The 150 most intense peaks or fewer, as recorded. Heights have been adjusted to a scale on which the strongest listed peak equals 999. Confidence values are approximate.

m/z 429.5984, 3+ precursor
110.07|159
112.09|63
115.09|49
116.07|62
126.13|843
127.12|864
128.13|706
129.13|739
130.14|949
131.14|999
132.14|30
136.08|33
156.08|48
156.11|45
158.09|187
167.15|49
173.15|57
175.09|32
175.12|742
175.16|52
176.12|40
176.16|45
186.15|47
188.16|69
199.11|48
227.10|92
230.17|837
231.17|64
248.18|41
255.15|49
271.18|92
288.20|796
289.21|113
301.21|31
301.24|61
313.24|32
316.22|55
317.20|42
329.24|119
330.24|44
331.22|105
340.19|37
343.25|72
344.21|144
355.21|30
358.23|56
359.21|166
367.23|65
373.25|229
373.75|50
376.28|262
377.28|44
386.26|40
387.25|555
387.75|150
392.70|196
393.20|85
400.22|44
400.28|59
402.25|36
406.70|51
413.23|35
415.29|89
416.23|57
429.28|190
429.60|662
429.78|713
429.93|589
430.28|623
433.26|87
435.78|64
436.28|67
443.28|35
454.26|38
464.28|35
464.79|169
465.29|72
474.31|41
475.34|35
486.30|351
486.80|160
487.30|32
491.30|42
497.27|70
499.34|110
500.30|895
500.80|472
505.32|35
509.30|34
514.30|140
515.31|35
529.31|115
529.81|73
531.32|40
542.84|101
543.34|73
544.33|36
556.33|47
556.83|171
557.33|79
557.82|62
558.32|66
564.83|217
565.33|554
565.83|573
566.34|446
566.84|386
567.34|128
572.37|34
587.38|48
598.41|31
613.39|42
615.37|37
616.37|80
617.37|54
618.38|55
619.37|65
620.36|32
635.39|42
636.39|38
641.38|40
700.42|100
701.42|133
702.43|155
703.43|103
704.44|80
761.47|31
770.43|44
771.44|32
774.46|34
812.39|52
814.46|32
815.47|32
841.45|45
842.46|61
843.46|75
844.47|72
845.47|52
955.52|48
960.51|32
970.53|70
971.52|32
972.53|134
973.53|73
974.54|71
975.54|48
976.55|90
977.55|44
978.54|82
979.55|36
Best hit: [+229.1629]-EGK[+229.1629]PELR
Confidence in the match: very strong
Competing matches: n/a
Modified residues: a TMT 6/10/11-plex tag on the N-terminus and a TMT 6/10/11-plex tag on K3
Theoretical neutral mass: 1285.7760 Da
Bond coverage: 6 of 6
Neutral mass: 1285.773 Da
Residues the ladder does not order: none
Peak identities: 131.14 = reporter | 130.14 = reporter | 500.30 = b5^2 | 127.12 = reporter | 126.13 = reporter | 230.17 = intact tag | 288.20 = y2 | 175.12 = y1 | 129.13 = reporter | 128.13 = reporter | 429.60 = p^3 | 429.93 = p^3 13C | 387.25 = b3^2 | 500.80 = b5^2 13C | 158.09 = y1-17 | 464.79 = y6^2 | 359.21 = b1 | 387.75 = b3^2 13C | 514.30 = y4 | 289.21 = y2 13C | 331.22 = a1 | 271.18 = y2-17 | 465.29 = y6^2 13C | 497.27 = y4-17 | 436.28 = y5^2 | 231.17 = intact tag 13C | 435.78 = b4^2 | 112.09 = imm(R-17) | 416.23 = b2 | 400.22 = y3-17 | 641.38 = internal GK[+229.1629]PE | 176.12 = y1 13C | 340.19 = internal PEL | 515.31 = y4 13C | 132.14 = reporter 13C

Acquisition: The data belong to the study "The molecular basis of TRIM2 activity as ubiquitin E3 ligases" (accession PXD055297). The study's record names Homo sapiens and Mus musculus. Experimental condition: method: TMT isobaric labelling, high pH reversed-phase fractionation, nanoLC-MS/MS DDA; fraction: fraction 10. Proteolysis was carried out with trypsin. The fragmentation method was HCD.